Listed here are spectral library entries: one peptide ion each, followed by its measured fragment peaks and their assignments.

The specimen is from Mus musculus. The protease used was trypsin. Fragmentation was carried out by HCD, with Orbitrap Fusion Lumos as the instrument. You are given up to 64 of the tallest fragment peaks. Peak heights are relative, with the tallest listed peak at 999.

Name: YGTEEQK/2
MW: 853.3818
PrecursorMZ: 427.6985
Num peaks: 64
129.1019 521 y1-H2O
130.0859 99 y1-NH3
136.0754 999 imm(Y)
141.1021 38
145.0607 110
147.0441 48
147.1125 263 y1
148.0759 36
175.1189 134
193.1012 94
221.0929 90 b2
221.1382 39
226.1553 210
227.1023 64
231.0975 37
237.1349 132
244.1658 669
257.1618 70 y2-H2O
258.1452 124 y2-NH3
269.1072 208
275.1689 75 y2
334.1551 57
335.1455 37
343.1970 41
352.1628 646
368.1762 177
375.2028 159
380.1595 74
386.2038 104 y3-H2O
395.6714 120
399.1499 37
404.2137 57 y3
406.1855 42
410.2093 36
413.7108 115
417.1567 38
419.2197 145
435.2337 67
452.2592 61
455.2065 66
463.2303 144
474.7021 50
475.2079 92
480.2589 230
483.2040 227
493.2141 134
512.2576 104
515.2459 40 y4-H2O
518.2753 61
533.2566 74 y4
535.3004 114
583.3011 69
589.3397 39
590.2720 77
593.2859 45
594.2739 56
611.3145 315
634.3092 124 y5
653.2511 181
673.3100 129 y6-H2O
691.3276 352 y6
717.3795 67
726.3610 311
838.3732 81
P(correct): 99%